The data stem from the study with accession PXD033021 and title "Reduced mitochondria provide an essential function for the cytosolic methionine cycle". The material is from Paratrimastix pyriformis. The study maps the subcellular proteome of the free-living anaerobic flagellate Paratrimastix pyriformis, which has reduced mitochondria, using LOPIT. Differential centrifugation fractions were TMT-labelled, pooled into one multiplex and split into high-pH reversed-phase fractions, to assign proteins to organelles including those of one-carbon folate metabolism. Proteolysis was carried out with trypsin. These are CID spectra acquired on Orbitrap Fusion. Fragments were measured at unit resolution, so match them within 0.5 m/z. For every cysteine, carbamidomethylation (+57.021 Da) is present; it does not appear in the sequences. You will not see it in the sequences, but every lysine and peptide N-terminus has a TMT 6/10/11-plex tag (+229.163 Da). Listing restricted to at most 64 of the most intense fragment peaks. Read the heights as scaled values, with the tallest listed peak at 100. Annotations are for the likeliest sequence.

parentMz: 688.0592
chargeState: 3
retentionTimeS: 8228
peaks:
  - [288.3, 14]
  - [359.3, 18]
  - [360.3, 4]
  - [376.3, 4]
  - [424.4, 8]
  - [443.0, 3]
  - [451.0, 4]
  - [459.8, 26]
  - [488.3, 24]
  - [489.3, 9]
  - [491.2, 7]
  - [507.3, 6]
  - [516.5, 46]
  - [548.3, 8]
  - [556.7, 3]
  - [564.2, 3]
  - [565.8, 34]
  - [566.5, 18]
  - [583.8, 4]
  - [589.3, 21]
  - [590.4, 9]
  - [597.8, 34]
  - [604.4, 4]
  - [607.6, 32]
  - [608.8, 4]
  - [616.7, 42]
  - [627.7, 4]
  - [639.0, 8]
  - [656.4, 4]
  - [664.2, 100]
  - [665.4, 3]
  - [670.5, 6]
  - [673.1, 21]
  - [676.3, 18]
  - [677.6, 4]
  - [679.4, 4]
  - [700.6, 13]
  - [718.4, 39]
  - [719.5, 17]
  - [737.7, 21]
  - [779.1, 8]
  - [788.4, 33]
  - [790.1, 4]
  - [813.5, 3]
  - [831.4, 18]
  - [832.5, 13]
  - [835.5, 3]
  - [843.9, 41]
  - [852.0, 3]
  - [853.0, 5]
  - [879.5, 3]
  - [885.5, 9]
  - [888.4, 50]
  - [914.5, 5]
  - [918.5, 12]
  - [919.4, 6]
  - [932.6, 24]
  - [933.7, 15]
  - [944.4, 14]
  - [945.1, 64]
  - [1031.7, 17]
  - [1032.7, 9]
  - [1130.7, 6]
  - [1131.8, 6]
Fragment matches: y2 (288.3) | y3 (359.3) | y3 M+1 (360.3) | b7^2 (424.4) | b8^2 (459.8) | y4 (488.3) | y9^2 or b9^2 (516.5) | b10^2 (565.8) | y5 (589.3) | y5 M+1 (590.4) | b4 (604.4) | b11-H2O^2 (607.6) | b11^2 (616.7) | b12-H2O^2 (664.2) | b12^2 (673.1) | y6 (718.4) | y6 M+1 (719.5) | b13^2 (737.7) | b14-H2O^2 (779.1) | b14^2 (788.4) | y7-H2O (813.5) | y7 (831.4) | b16^2 (888.4) | y8-H2O (914.5) | b8 (918.5) | b8 M+1 (919.4) | y8 (932.6) | y8 M+1 (933.7) | b17^2 (944.4) | b9 or y9 (1031.7) | b10 (1130.7)
Proposed sequence: VSTSSVGALVTLETEAIR (confidence 0.99)
Mods: only the fixed ones; Monoisotopic mass: 2061.1520 Da; Precursor error: +1.8 ppm; Bond coverage: 11 of 17; Protein's organism: Paratrimastix pyriformis; Residues whose order the peaks leave open: V1-S4, S5-G7, L9-V10